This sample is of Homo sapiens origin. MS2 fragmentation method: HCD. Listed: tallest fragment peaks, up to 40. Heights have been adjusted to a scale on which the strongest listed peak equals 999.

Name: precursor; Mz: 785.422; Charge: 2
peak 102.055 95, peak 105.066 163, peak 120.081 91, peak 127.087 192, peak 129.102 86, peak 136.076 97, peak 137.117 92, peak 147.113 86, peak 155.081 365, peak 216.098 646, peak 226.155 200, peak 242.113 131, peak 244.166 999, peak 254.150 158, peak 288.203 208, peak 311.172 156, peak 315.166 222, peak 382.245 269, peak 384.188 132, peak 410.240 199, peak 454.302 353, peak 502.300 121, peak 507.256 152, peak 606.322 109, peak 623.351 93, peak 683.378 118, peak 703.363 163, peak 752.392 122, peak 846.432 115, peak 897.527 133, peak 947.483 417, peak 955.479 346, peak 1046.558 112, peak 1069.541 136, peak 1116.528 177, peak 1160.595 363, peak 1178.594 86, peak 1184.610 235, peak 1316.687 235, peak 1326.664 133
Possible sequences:
1. GPVGVNVTYGGDPIPK [90%]
Modified residues: none
Monoisotopic mass: 1568.8199 Da
Intensity explained: 65%
Bonds covered: 11 of 15
Protein's organism: Homo sapiens
Measured neutral mass: 1568.829 Da
Assigned peaks: 127.09: a2; 129.10: y1-H2O; 136.08: Imm-Y; 147.11: y1; 155.08: b2; 226.16: a3; 244.17: y2; 254.15: b3; 311.17: b4; 315.17: internal-NVT; 382.25: a5; 410.24: b5; 454.30: y4; 507.26: b6-NH3; 606.32: b7-NH3; 623.35: b7; 683.38: y7; 846.43: y8; 947.48: y9; 1046.56: y10; 1116.53: b12; 1160.60: y11; 1316.69: y13; 1326.66: b14